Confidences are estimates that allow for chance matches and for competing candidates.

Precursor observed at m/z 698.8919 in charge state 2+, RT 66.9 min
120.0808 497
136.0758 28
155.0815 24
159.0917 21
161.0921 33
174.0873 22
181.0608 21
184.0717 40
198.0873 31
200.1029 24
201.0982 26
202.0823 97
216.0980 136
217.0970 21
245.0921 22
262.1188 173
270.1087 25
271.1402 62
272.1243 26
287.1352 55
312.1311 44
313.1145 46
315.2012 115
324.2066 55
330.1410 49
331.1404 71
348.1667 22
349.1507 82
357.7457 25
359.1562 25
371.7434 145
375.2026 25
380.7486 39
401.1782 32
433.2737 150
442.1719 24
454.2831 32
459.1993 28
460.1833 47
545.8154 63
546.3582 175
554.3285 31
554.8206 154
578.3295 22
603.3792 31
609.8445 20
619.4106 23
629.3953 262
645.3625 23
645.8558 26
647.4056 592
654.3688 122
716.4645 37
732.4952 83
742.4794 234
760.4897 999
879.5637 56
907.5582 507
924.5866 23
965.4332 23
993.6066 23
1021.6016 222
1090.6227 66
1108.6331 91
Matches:
1. (+304.21)-QLTIFNSQAA [0.99]
Modified residues: a TMTpro tag on the N-terminus
Molecular formula: C56[13C]7H102N14[15N]2O19
Bonds covered: 8 of 9
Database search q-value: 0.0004
Cleavage: one end was not made by the enzyme
Stretches of unproven order: none
Peak identities: b4+ (760.4897), b3+ (647.4056), b5+ (907.5582), immonium F (120.0808), b3-H2O+ (629.3953), b4-H2O+ (742.4794), b6+ (1021.6016), b2+ (546.3582), int. FN (262.1188), b1+ (433.2737), int. SQ (216.0980), int. NS (202.0823), b7+ (1108.6331), a4+ (732.4952), int. FNS (349.1507), int. FNS-H2O (331.1404), b7-H2O+ (1090.6227), y3-H2O+ (271.1402), a5+ (879.5637), int. SQA (287.1352), int. NSQ (330.1410), int. NSQ-H2O (312.1311), int. NS-H2O (184.0717), y2+ (161.0921), int. NSQA (401.1782), int. SQ-H2O (198.0873), y3-NH3+ (272.1243), int. IFN (375.2026), y4-NH3+ (359.1562), int. QA (200.1029), a3+ (619.4106), a6+ (993.6066), int. NS-CO (174.0873)

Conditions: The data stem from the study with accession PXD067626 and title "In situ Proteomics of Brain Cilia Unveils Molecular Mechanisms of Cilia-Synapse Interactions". Sample from Mus musculus. Sample details: extract: streptavidin-enriched biotinylated proteins; fraction: fraction 8. The peptides come from proteins digested with trypsin. The data were collected using HCD fragmentation.